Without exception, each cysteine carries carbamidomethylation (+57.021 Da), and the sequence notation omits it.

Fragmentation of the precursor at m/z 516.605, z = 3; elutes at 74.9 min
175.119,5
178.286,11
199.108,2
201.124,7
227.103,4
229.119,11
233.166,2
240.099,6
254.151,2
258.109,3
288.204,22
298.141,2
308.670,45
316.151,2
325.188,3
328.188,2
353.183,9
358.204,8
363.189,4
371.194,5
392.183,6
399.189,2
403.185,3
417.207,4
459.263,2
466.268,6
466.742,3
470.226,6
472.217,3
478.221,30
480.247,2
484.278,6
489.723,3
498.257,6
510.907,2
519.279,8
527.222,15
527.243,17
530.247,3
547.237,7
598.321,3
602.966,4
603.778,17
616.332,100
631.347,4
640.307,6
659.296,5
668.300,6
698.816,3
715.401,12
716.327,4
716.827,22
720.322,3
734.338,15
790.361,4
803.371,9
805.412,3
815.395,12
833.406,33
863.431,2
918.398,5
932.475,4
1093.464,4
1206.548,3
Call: LDTAEFGVVPGVTDK
Match probability: 99%
Calculated mass: 1546.7879 Da
Explained intensity: 49%
Cleavages seen: 7 of 14
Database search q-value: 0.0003
Neutral mass: 1546.793 Da
Order taken from the database: L1-D2, T3-E5, F6-G7, G11-V12, T13-K15
Fragment annotation: y3 363.189, y5 519.279, y6 616.332, y6^2 308.670, y7 715.401, y7^2 358.204, b2 229.119, b5 530.247, b7 734.338, b8 833.406, b9 932.475, y6-H2O 598.321, b7-H2O 716.327, b8-H2O 815.395, a2 201.124, a8 805.412, int. VPG 254.151, int. VTD-H2O 298.141, int. VTD 316.151, int. PGVTD 470.226

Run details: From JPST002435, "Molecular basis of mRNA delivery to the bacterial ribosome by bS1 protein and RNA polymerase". In terms of species, the sample is from Escherichia coli. Experimental condition: fraction: peptide SEC fraction 10. Proteins were subjected to digestion with trypsin. Tandem mass spectra were obtained on Orbitrap Fusion Lumos by means of HCD fragmentation.